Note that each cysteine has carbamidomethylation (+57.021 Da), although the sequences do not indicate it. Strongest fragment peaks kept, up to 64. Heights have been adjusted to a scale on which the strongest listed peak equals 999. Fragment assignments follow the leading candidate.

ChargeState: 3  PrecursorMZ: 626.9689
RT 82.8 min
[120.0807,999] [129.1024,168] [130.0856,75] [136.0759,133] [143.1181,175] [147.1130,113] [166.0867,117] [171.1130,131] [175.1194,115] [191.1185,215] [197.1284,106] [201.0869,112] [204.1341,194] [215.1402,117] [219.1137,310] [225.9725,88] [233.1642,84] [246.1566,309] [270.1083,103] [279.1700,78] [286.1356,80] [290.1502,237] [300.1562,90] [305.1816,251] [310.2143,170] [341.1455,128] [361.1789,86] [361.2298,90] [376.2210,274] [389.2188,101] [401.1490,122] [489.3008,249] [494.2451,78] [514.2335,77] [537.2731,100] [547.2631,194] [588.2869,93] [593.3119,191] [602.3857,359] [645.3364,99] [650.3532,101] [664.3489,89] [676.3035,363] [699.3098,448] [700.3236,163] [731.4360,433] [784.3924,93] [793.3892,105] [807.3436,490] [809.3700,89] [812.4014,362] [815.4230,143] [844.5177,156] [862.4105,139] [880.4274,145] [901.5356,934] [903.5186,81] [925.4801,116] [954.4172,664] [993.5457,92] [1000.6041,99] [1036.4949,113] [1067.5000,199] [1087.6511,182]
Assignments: 175.1194 y1+; 246.1566 y2+; 361.1789 y3+; 547.2631 y4+; 676.3035 y5+; 807.3436 y6+; 954.4172 y7+; 1067.5000 y8+; 401.1490 b4+; 514.2335 b5+; 699.3098 b7+; 812.4014 b8+; 925.4801 b9+; 120.0807 immonium F
First choice: PMGDLGQILFMEWDAR
Posterior probability: 99%
Alternative assignments: nothing close
Modified residues: none
Precursor mass error: +2.4 ppm
Intensity explained: 36%
Backbone bonds with an ion: 11 of 15
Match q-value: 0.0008
Precursor neutral mass: 1877.885 Da

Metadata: Source species: Scophthalmus maximus. Sample details: material: liver lipid droplets; time: 48 hours post-injection; treatment: PBS injection (control). Protein digestion was performed with trypsin. Data were collected with HCD fragmentation on Q Exactive HF.